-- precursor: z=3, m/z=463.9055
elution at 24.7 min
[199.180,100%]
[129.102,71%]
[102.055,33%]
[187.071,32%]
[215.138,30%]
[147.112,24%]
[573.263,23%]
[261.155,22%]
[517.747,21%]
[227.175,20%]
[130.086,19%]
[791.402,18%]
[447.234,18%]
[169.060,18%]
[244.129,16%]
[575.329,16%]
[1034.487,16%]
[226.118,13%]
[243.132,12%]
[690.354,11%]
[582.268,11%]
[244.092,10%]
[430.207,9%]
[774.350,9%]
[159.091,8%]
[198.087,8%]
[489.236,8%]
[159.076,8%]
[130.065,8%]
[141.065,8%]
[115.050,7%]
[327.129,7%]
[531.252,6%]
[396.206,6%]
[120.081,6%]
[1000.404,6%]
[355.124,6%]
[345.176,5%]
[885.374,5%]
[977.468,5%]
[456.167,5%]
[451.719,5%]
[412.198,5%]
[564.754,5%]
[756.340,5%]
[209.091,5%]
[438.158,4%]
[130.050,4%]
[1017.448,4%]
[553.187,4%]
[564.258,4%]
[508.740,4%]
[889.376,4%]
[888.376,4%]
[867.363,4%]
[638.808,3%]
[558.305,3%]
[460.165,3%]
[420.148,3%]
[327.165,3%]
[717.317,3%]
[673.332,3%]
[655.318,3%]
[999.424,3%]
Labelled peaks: 147.112 y1 +K | 261.155 y2 +N | 447.234 y3 +W | 575.329 y4 +K | 690.354 y5 +D | 791.402 y6 +T | 396.206 y6(2+) | 977.468 y8 +GE | 489.236 y8(2+) | 1034.487 y9 +G | 517.747 y9(2+) | 582.268 y10(2+) +E | 638.808 y11(2+) +L | 227.175 b2 +LL | 129.102 y1-H2O | 130.086 y1-NH3 | 244.129 y2-NH3 | 430.207 y3-NH3 | 558.305 y4-NH3 | 673.332 y5-NH3 | 451.719 y7-H2O(2+) | 508.740 y9-H2O(2+) | 573.263 y10-H2O(2+) | 199.180 a2 | 115.050 int. GG | 159.076 int. EG-CO | 169.060 int. EG-H2O | 187.071 int. EG | 215.138 int. LE-CO | 243.132 int. LE | 244.092 int. EGG | 327.165 int. TDK-H2O | 345.176 int. TDK | 531.252 int. TDKW | 102.055 immonium E | 159.091 immonium W
Candidate: LLEGGETDKWNK
Estimated confidence: confident
Not ruled out: none found
PTMs: none
Chemical formula: C61H96N16O21
Explained intensity: 81%
Bonds covered: 10 of 11
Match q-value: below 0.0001
Order not fixed by the main ion series: G5-E6

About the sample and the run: This sample is of Phaeodactylum tricornutum origin. Sample conditions: material: cells. Digestion protease: trypsin. Measured on Q Exactive Plus.